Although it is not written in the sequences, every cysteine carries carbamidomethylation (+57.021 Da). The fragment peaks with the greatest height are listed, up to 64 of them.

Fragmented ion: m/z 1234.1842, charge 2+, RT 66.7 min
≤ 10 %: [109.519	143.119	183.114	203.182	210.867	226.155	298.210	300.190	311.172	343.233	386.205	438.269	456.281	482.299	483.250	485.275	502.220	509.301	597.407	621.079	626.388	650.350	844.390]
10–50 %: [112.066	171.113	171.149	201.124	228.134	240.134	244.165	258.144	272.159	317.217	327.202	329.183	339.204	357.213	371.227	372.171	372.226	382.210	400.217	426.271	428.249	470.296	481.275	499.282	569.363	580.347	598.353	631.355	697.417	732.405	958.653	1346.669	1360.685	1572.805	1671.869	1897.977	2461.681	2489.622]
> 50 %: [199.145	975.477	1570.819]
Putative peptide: VVVTGIGAVTPLGNTLNETWQGIK, probability 99%
Elemental formula: C111H183N29O34
Share of listed intensity explained: 54%
Observed mass: 2466.354 Da
Peak labels: 317.22 = y3 | 631.36 = y5 | 732.41 = y6 | 975.48 = y8 | 1360.69 = y12 | 1570.82 = y14 | 1671.87 = y15 | 199.15 = b2 | 298.21 = b3 | 456.28 = b5 | 569.36 = b6 | 626.39 = b7 | 697.42 = b8 | 300.19 = y3-NH3 | 428.25 = y4-NH3 | 438.27 = b5-H2O | 171.15 = a2 | 228.13 = int GIG | 240.13 = int VTG-H2O | 258.14 = int VTG | 272.16 = int TGI | 311.17 = int NTL-H2O | 329.18 = int NTL | 357.21 = int VVTG | 371.23 = int VTGI | 382.21 = int PLGN | 386.21 = int LGNT

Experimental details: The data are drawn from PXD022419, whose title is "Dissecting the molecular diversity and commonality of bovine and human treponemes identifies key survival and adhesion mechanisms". Experimental condition: organism: Treponema pedis; material: cell pellet. Proteins were subjected to digestion with trypsin. The peptides were measured on Q Exactive.